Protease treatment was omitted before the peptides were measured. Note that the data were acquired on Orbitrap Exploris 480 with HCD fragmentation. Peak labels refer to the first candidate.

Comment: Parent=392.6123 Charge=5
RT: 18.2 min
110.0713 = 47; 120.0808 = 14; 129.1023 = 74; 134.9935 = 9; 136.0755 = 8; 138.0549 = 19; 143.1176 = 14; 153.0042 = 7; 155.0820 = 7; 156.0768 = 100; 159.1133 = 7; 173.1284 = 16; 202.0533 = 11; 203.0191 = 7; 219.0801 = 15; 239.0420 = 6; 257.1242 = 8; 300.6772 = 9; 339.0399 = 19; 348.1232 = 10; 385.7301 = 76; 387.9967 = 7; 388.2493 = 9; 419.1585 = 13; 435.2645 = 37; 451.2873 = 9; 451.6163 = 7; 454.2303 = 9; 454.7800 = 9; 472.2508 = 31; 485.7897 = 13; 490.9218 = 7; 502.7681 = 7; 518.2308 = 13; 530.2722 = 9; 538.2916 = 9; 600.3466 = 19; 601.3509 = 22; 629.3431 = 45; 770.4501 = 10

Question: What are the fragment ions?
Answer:
156.0768  y1
257.1242  y2
472.2508  y4
600.3466  y5
300.6772  y5 2+
770.4501  y7
385.7301  y7 2+
435.2645  y8 2+
485.7897  y9 2+
219.0801  b2
348.1232  b3
419.1585  b4
518.2308  b5
155.0820  b2-CH4SO
454.2303  b5-CH4SO
110.0713  H immonium

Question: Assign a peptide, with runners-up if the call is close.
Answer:
1) AM(+15.99)EAVKQGSATVGLKSKTH (99%)

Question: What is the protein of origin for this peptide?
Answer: Proteasome subunit alpha type-1 (PSMA1, P25786, Homo sapiens), residues 25 to 43.

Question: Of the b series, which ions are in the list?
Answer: b2, b3, b4 and b5.

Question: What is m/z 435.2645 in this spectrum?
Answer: The signal at m/z 435.2645 corresponds to y8 2+, namely the last 8 residues (VGLKSKTH), charge 2+.

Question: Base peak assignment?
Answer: m/z 156.0768 is y1: the last residue (H), charge 1+.